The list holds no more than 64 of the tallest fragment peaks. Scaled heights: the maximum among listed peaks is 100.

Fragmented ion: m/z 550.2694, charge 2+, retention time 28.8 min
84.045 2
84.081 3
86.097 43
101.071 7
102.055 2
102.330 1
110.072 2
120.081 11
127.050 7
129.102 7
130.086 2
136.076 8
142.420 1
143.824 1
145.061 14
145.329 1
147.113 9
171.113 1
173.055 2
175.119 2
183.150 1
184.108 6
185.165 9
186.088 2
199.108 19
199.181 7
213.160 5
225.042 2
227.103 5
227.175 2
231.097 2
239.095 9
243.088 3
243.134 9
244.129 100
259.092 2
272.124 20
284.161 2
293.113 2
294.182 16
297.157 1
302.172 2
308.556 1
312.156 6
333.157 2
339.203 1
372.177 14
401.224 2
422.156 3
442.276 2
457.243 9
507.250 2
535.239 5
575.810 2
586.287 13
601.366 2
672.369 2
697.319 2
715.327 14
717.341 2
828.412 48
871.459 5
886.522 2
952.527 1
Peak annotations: y1 (147.113), y2 (294.182), y3 (457.243), y4 (586.287), y5 (715.327), y6 (828.412), b1 (173.055), b2 (272.124), y1-H2O (129.102), y1-NH3 (130.086), y5-H2O (697.319), a1 (145.061), a2 (244.129), int VL-CO (185.165), int VL (213.160), int EE-CO (231.097), int LE (243.134), int EE (259.092), int EY (293.113), int LEE (372.177), int EEY (422.156), int LEEY (535.239), E-H2O immonium (84.045), K-NH3 immonium (84.081), L/I immonium (86.097), E immonium (102.055), F immonium (120.081), Y immonium (136.076)
Interpretation: [Carbamyl]-EVLEEYFK - 99%
Calculated mass: 1098.5233 Da; Error: +0.8 ppm; Order taken from the database: none

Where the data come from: Source species: Homo sapiens. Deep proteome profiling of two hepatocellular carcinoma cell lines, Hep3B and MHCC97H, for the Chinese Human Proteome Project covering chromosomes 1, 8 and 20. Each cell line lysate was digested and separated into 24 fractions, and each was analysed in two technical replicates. Conditions of this sample: run type: fraction series; strain: MHCC97H; material: cells; health: hepatocellular carcinoma; method: Q Exactive, data-dependent LC-MS/MS; fraction: fraction 23. Precursors were fragmented using HCD.